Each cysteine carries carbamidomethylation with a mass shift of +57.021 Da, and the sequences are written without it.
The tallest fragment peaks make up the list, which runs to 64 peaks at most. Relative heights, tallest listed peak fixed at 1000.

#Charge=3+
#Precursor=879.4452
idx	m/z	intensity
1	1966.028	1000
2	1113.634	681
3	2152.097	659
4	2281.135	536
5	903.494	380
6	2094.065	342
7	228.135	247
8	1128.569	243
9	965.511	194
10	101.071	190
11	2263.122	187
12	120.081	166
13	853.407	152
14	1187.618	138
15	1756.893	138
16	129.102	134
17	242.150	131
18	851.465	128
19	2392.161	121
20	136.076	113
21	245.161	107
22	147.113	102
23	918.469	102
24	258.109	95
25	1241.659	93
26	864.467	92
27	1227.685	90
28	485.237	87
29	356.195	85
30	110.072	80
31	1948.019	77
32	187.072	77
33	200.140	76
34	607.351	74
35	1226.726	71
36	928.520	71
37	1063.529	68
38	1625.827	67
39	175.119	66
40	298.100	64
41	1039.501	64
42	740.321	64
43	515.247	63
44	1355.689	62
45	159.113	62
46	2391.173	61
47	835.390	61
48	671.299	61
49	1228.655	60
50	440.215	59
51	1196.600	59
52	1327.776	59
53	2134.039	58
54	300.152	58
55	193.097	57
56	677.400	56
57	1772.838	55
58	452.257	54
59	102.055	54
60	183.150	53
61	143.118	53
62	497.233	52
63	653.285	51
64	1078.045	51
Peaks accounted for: y1 at 147.11 | y6 at 677.40 | y8 at 903.49 | y8++ at 452.26 | y10 at 1113.63 | y11 at 1226.73 | y12 at 1327.78 | y17 at 1966.03 | y19 at 2152.10 | y20 at 2281.14 | b3 at 228.14 | b4 at 356.20 | b5 at 485.24 | b7 at 671.30 | b22 at 2391.17 | y1-H2O at 129.10 | y17-H2O at 1948.02 | y20-H2O at 2263.12 | y21-NH3 at 2392.16 | y21-NH3++ at 1196.60 | b7-H2O at 653.29 | a3 at 200.14 | int(EG) at 187.07 | int(LQ) at 242.15 | int(QE) at 258.11 | int(CH) at 298.10 | int(PMICHT) at 740.32 | immonium Q at 101.07 | immonium E at 102.06 | immonium H at 110.07 | immonium F at 120.08
First choice: GGLQEGEPMICHTLPLPEGFQVVK
Conf.: 0.90
Next best: nothing close
Modified residues: only the fixed ones; Calculated monoisotopic mass: 2635.3138 Da; Precursor error: -0.0 ppm; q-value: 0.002; Protein: Transcriptional repressor CTCF (CTCF, Q08705); Protein positions: 145-168; Species: Gallus gallus; Observed mass: 2635.314 Da; Order not shown by the fragments: G1-L3, G6-E7, P8-H12, P15-L16, P17-E18, G19-V22

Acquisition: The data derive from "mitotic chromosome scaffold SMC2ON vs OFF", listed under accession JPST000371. The origin of the sample is Gallus gallus. Recorded for this sample: material: mitotic chromosome scaffold; silac mix: SMC2 on versus SMC2 off. Enzymatic digestion was performed using trypsin. Instrument | LTQ Orbitrap Velos.